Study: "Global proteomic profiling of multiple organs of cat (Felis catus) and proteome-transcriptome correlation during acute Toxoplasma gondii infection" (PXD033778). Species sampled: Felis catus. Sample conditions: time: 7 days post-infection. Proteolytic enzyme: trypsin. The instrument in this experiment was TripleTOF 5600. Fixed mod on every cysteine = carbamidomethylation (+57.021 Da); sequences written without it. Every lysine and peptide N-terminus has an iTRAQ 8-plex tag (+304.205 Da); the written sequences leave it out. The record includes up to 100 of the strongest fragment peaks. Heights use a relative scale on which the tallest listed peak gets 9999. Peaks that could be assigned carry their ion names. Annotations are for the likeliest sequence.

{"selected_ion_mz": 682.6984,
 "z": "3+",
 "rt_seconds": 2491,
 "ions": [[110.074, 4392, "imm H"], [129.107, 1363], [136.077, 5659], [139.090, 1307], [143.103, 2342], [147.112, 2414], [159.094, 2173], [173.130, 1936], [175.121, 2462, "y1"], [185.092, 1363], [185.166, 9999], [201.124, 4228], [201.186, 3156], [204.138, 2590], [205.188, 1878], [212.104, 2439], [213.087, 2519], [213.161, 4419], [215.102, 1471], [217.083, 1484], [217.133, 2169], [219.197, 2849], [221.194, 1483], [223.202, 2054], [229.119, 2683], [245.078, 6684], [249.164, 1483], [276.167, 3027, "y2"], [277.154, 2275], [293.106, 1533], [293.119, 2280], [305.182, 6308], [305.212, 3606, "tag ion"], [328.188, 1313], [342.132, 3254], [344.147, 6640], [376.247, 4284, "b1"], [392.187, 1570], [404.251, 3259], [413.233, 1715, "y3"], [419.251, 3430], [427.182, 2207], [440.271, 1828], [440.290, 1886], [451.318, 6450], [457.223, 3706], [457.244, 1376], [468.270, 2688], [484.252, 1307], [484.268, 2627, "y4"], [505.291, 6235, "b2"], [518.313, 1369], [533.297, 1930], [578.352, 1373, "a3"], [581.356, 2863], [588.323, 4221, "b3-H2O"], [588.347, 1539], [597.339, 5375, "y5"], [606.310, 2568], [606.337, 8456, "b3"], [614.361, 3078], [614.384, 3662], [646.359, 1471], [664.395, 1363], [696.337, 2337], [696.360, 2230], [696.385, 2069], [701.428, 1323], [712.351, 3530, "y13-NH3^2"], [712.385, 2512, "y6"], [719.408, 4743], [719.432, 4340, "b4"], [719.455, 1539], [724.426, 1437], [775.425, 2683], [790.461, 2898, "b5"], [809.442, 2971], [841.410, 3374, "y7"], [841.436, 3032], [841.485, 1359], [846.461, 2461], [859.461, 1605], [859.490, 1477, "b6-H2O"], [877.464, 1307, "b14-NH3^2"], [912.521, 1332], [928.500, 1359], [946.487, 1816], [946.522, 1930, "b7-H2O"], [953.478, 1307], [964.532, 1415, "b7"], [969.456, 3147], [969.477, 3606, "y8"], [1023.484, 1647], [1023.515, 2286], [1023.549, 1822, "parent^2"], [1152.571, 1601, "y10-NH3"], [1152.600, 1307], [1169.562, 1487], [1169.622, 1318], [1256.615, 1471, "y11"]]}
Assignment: AETLASSLQEDLAHTR
Posterior probability: 90%
Modified residues: only the fixed ones
Molecular formula: C79[13C]7H144N25[15N]O31
Calculated monoisotopic mass: 2045.0696 Da
Precursor mass error: +1.8 ppm
Bonds covered: 14 of 15
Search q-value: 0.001
Protein match: Cytospin-A (SPECC1L, A0ABI8A9N0)
Location: 655-670
Observed mass: 2045.073 Da
Order not fixed by the main ion series: none